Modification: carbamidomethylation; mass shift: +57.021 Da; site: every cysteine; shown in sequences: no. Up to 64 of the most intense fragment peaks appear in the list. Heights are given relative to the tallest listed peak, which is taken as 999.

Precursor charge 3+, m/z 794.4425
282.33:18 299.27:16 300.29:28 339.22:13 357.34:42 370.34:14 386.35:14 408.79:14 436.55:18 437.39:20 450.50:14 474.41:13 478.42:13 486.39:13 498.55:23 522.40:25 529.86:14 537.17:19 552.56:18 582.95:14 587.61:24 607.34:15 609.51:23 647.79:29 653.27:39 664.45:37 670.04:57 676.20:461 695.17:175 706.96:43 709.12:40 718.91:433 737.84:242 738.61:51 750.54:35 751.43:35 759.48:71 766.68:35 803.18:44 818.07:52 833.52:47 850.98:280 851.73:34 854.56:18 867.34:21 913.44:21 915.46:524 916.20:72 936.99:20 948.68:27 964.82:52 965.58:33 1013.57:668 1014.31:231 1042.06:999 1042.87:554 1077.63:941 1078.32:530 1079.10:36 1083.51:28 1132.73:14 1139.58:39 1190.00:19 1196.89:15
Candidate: NLAGPVEIIGN[Deamidated]IMEISNLLNKK
Probability correct: 0.60
Alternatives: NLAGPVEIIGNIMEISNLLN[Deamidated]KK, 0.10; NLAGPVEIIGNIMEISN[Deamidated]LLNKK, 0.10
Neutral mass: 2380.306 Da
Fragment ions (top candidate): y18^3+ 676.20; y19^3+ 695.17; y20^3+ 718.91; y13^2+ 737.84; b16-H2O^2+ 818.07; y15^2+ 850.98; y16^2+ 915.46; y18^2+ 1013.57; y19^2+ 1042.06; y20^2+ 1077.63

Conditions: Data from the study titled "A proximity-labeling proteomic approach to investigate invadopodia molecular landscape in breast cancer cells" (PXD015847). The sample material stems from Homo sapiens. The enzyme used for digestion was trypsin. Which instrument? LTQ Orbitrap Velos. The fragment scans are low resolution (about ±0.5 m/z).